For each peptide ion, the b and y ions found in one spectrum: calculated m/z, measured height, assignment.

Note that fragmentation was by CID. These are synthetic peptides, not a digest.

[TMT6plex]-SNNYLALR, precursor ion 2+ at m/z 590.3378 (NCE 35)
* 175.119 = 210 (y1)
* 288.203 = 50 (y2)
* 317.202 = 130 (b1)
* 318.197 = 10 (y5^2+)
* 359.240 = 70 (y3)
* 375.219 = 450 (y6^2+)
* 431.245 = 40 (b2)
* 432.240 = 20 (y7^2+)
* 472.324 = 80 (y4)
* 545.288 = 340 (b3)
* 635.388 = 100 (y5)
* 708.351 = 519 (b4)
* 749.430 = 90 (y6)
* 821.435 = 589 (b5)
* 863.473 = 220 (y7)
* 892.473 = 999 (b6)
* 1005.557 = 719 (b7)

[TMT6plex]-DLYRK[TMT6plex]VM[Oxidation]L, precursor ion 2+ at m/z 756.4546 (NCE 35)
* 345.197 = 70 (b1)
* 458.281 = 20 (b2)
* 527.818 = 70 (y6^2+)
* 567.855 = 70 (b5^2+)
* 584.360 = 999 (y7^2+)
* 617.390 = 210 (b6^2+)
* 621.345 = 20 (b3)
* 690.907 = 190 (b7^2+)
* 735.464 = 100 (y4)
* 777.446 = 40 (b4)
* 891.565 = 20 (y5)
* 1054.628 = 20 (y6)
* 1167.712 = 60 (y7)
* 1233.772 = 20 (b6)

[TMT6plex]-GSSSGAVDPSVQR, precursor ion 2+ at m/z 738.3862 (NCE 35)
* 586.331 = 999 (y5)
* 676.346 = 20 (b6)
* 775.415 = 20 (b7)
* 890.442 = 919 (b8)
* 1301.653 = 10 (b12)

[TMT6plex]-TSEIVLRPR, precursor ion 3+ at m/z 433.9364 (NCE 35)
* 175.119 = 60 (y1)
* 214.640 = 10 (y3^2+)
* 271.182 = 40 (y4^2+)
* 272.172 = 90 (y2)
* 320.716 = 50 (y5^2+)
* 331.218 = 30 (b1)
* 377.258 = 999 (y6^2+)
* 418.250 = 100 (b2)
* 485.296 = 90 (y8^2+)
* 514.819 = 160 (b7^2+)
* 541.357 = 120 (y4)
* 547.292 = 569 (b3)
* 563.345 = 180 (b8^2+)
* 640.425 = 70 (y5)
* 660.377 = 200 (b4)
* 759.445 = 40 (b5)
* 872.529 = 20 (b6)

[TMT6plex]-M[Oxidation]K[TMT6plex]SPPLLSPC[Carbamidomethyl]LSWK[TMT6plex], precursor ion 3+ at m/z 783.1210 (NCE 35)
* 376.276 = 40 (y1)
* 411.251 = 20 (b3^2+)
* 510.281 = 90 (y6^2+)
* 553.797 = 30 (y7^2+)
* 562.355 = 70 (y2)
* 564.846 = 60 (b6^2+)
* 621.388 = 150 (b7^2+)
* 649.387 = 120 (y3)
* 664.904 = 240 (b8^2+)
* 762.471 = 999 (y4)
* 763.934 = 60 (y11^2+)
* 793.446 = 20 (b10^2+)
* 821.496 = 20 (b3)
* 849.988 = 30 (b11^2+)
* 893.504 = 20 (b12^2+)
* 922.502 = 30 (y5)
* 986.544 = 10 (b13^2+)
* 1019.555 = 180 (y6)
* 1106.587 = 70 (y7)
* 1128.685 = 10 (b6)
* 1219.671 = 20 (y8)
* 1241.769 = 20 (b7)
* 1328.801 = 40 (b8)

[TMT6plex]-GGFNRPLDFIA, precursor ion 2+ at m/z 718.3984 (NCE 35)
* 381.216 = 40 (b5^2+)
* 473.261 = 20 (y8^2+)
* 486.285 = 20 (b7^2+)
* 491.282 = 20 (b3)
* 543.798 = 999 (b8^2+)
* 605.324 = 30 (b4)
* 617.333 = 270 (b9^2+)
* 673.875 = 250 (b10^2+)
* 675.371 = 20 (y6)
* 761.426 = 30 (b5)
* 1086.589 = 10 (b8)
* 1233.658 = 10 (b9)